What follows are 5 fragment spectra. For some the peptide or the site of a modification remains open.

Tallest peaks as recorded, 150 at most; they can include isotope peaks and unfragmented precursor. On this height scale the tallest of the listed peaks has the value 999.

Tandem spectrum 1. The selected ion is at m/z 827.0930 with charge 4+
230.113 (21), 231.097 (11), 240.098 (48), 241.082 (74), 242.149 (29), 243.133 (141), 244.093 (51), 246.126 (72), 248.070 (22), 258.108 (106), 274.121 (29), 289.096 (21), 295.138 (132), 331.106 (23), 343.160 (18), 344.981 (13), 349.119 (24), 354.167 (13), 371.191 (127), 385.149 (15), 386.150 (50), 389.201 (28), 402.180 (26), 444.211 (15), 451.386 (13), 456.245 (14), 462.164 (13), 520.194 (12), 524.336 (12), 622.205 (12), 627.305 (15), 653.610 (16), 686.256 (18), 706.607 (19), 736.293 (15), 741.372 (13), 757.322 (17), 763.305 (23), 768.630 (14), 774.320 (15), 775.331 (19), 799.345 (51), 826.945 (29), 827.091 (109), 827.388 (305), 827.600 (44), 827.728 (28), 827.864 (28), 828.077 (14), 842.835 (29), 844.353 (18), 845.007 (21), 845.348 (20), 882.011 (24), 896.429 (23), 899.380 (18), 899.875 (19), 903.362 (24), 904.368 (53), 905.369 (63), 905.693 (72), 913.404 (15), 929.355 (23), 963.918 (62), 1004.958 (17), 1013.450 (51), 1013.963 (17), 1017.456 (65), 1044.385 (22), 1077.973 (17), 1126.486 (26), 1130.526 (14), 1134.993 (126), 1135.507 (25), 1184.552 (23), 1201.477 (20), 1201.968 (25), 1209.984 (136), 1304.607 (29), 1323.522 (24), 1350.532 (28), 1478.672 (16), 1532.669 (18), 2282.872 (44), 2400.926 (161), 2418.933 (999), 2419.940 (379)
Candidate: HGTEC(+57.02)TLC(+57.02)QC(+57.02)KN(+0.98)GHIC(+57.02)C(+57.02)SVDPQC(+57.02)LQEL (0.85); alternatively HGTEC(+57.02)TLC(+57.02)Q(+0.98)C(+57.02)KNGHIC(+57.02)C(+57.02)SVDPQC(+57.02)LQEL (0.05)
Same sequence; the site is what is uncertain.
Monoisotopic mass: 3304.3498 Da; Intensity explained: 58%; Order taken from the database: H1-T6, C8-G13, S18-V19, P21-Q22, C23-L24, Q25-L27
What each peak is (top candidate): 389.201 is y3, 686.256 is b6, 799.345 is b7, 774.320 is b13^2, 842.835 is b14^2, 899.380 is b15^2, 706.607 is b17^3, 768.630 is b19^3, 2418.933 is b20, 1209.984 is b20^2, 882.011 is b22^3, 243.133 is y2-H2O, 371.191 is y3-H2O, 2400.926 is b20-H2O, 1201.477 is b20-NH3^2, 827.091 is prec^4, 230.113 is int QE-CO, 231.097 is int TE, 240.098 is int QE-H2O, 242.149 is int LQ, 246.126 is int LC(+57.02)-CO, 248.070 is int C(+57.02)S, 258.108 is int QE, 274.121 is int LC(+57.02), 289.096 is int C(+57.02)Q, 386.150 is int PQC(+57.02), 402.180 is int LC(+57.02)Q, 462.164 is int C(+57.02)SVD, 899.875 is b15^2 isotope, 2419.940 is b20 isotope

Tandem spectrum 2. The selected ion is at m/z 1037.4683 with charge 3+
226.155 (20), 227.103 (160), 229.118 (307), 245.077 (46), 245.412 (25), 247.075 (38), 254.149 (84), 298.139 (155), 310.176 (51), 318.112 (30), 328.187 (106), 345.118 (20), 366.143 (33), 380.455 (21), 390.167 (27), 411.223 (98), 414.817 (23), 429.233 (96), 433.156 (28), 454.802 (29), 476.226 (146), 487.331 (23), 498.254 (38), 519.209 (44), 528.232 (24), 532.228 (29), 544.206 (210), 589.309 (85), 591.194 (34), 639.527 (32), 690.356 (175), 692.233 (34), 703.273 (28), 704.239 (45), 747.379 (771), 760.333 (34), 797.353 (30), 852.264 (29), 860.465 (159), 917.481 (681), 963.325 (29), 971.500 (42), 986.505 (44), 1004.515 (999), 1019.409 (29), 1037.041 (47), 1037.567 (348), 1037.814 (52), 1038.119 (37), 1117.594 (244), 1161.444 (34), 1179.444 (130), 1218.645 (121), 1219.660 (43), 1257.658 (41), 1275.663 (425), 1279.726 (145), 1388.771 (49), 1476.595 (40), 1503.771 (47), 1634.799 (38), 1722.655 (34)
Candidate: EVVTSEDGSDC(+57.02)PEAMDLGTLSGIGTLD(-18.01)GFR (0.85)
Monoisotopic mass: 3109.3856 Da; Intensity explained: 80%; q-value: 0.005; Order taken from the database: E1-V2, S5-D7, G8-D10, P12-A14, D27-R30
What each peak is: 476.226 is y4, 589.309 is y5, 690.356 is y6, 747.379 is y7, 860.465 is y8, 917.481 is y9, 1004.515 is y10, 1117.594 is y11, 1218.645 is y12, 1275.663 is y13, 1388.771 is y14, 1503.771 is y15, 1634.799 is y16, 229.118 is b2, 328.187 is b3, 429.233 is b4, 760.333 is b7, 1019.409 is b10, 1179.444 is b11, 1476.595 is b14, 1722.655 is b16, 986.505 is y10-H2O, 1257.658 is y13-H2O, 310.176 is b3-H2O, 411.223 is b4-H2O, 498.254 is b5-H2O, 1161.444 is b11-H2O, 227.103 is int PE, 245.077 is int ED, 247.075 is int MD, 298.139 is int PEA, 318.112 is int AMD, 433.156 is int TSED, 544.206 is int PEAMD

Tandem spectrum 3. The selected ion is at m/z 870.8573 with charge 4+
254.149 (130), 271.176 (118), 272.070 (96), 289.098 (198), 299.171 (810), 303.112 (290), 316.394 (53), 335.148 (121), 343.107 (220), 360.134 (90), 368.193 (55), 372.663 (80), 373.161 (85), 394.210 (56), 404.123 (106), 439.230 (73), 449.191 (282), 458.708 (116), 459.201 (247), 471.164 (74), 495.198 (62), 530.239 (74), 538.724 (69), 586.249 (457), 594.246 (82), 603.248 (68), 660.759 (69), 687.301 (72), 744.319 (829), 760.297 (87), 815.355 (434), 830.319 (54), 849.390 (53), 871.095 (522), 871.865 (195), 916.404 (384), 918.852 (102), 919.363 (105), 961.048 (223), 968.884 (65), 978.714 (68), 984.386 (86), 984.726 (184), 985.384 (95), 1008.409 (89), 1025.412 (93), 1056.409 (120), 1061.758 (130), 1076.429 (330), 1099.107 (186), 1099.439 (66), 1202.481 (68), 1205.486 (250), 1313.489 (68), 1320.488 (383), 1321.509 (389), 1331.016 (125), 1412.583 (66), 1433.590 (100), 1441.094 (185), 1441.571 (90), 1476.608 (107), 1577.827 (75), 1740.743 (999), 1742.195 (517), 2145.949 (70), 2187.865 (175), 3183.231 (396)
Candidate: (+57.02)-IQC(+57.02)AAGYEQSEHNVC(+57.02)QDIDEC(+57.02)TAGTHNC(+57.02)R (0.70)
What each peak is: 335.148 is y2, 449.191 is y3, 586.249 is y4, 687.301 is y5, 744.319 is y6, 372.663 is y6^2, 815.355 is y7, 916.404 is y8, 458.708 is y8^2, 1076.429 is y9, 538.724 is y9^2, 1205.486 is y10, 603.248 is y10^2, 1320.488 is y11, 660.759 is y11^2, 1433.590 is y12, 918.852 is y15^2, 1025.412 is y17^2, 984.386 is y25^3, 299.171 is b2, 459.201 is b3, 530.239 is b4, 594.246 is y10-H2O^2, 830.319 is y14-NH3^2, 1321.509 is y22-H2O^2, 271.176 is a2, 289.098 is int QC(+57.02), 303.112 is int C(+57.02)AA, 360.134 is int QC(+57.02)A, 404.123 is int C(+57.02)QD, 984.726 is y25^3 isotope

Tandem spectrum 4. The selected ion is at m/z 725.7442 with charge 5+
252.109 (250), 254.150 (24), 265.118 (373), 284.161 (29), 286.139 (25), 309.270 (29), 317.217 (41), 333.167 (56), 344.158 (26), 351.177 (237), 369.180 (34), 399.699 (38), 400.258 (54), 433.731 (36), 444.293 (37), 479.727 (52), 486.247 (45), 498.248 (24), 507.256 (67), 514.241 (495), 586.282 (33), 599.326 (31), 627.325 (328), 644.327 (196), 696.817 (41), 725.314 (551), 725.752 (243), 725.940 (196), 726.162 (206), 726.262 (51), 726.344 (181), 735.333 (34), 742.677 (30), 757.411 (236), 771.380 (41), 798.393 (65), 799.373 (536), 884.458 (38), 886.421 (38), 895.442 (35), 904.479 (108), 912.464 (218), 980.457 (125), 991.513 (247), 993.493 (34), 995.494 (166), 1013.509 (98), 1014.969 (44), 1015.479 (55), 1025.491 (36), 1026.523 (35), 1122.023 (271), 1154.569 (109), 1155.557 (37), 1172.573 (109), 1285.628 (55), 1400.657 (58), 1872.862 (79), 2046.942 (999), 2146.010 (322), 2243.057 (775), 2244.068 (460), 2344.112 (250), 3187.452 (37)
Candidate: unidentified

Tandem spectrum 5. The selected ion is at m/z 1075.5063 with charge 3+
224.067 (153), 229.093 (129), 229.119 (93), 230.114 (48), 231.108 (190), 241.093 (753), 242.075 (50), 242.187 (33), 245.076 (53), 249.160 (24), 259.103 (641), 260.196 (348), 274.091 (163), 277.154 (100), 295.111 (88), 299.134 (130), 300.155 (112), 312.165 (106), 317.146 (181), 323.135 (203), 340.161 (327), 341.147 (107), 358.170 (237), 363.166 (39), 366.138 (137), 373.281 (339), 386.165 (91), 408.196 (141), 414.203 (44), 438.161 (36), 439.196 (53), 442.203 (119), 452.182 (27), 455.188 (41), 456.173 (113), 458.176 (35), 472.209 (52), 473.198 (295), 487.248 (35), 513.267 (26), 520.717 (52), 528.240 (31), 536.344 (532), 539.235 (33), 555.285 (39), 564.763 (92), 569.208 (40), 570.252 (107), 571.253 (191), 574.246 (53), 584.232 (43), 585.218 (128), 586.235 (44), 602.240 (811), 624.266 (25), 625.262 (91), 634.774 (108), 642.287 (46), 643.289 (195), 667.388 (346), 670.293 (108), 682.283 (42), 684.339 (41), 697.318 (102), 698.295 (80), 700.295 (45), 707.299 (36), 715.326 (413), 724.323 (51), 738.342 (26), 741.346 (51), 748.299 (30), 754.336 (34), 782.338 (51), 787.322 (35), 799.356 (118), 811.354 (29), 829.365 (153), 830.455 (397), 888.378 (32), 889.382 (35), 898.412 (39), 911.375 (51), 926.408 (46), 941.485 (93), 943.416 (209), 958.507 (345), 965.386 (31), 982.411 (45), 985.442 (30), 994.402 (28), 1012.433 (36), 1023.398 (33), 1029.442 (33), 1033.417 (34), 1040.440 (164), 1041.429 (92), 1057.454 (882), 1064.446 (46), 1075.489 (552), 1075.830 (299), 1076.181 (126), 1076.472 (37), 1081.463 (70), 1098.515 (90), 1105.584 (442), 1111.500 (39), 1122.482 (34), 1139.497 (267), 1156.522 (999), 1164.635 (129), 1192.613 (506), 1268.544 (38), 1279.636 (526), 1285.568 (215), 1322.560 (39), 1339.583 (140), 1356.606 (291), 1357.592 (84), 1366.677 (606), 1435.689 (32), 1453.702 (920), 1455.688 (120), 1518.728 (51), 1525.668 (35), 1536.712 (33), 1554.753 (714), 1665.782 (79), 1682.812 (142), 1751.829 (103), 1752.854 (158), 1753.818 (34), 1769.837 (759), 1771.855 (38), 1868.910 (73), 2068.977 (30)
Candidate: (+57.02)-NSVDELNNNVEAVSQTSSSSFQYMYLLK (0.30)
What each peak is: 260.196 is y2, 373.281 is y3, 536.344 is y4, 667.388 is y5, 830.455 is y6, 958.507 is y7, 1105.584 is y8, 1192.613 is y9, 1279.636 is y10, 1366.677 is y11, 1453.702 is y12, 1554.753 is y13, 1682.812 is y14, 1769.837 is y15, 1868.910 is y16, 2068.977 is y18, 259.103 is b2, 358.170 is b3, 473.198 is b4, 602.240 is b5, 715.326 is b6, 829.365 is b7, 943.416 is b8, 1057.454 is b9, 1156.522 is b10, 1285.568 is b11, 1356.606 is b12, 1455.688 is b13, 242.187 is y2-H2O, 941.485 is y7-NH3, 1435.689 is y12-H2O, 1665.782 is y14-NH3, 1751.829 is y15-H2O, 1518.728 is y27-NH3^2, 241.093 is b2-H2O, 242.075 is b2-NH3, 340.161 is b3-H2O, 341.147 is b3-NH3, 455.188 is b4-H2O, 456.173 is b4-NH3, 584.232 is b5-H2O, 585.218 is b5-NH3, 697.318 is b6-H2O, 698.295 is b6-NH3, 811.354 is b7-H2O, 1040.440 is b9-NH3, 1139.497 is b10-NH3, 1268.544 is b11-NH3, 1339.583 is b12-NH3, 1525.668 is b14-NH3, 1753.818 is b16-H2O, 231.108 is a2, 574.246 is a5, 229.093 is int NN, 229.119 is int VE, 230.114 is int QT, 245.076 is int DE, 249.160 is int YL-CO, 277.154 is int YL, 295.111 is int YM, 299.134 is int SQT-H2O, 300.155 is int VEA, 317.146 is int SQT, 363.166 is int SFQ, 408.196 is int MYL, 439.196 is int FQY, 442.203 is int NNNV, 458.176 is int YMY, 586.235 is int QYMY

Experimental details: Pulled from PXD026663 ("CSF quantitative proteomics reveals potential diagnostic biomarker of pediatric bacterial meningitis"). The material is from Homo sapiens. Protease for the digest: trypsin. Acquisition was done on Q Exactive. Peaks come from MaxQuant's processed lists, in which most multiply charged fragments are given as 1+.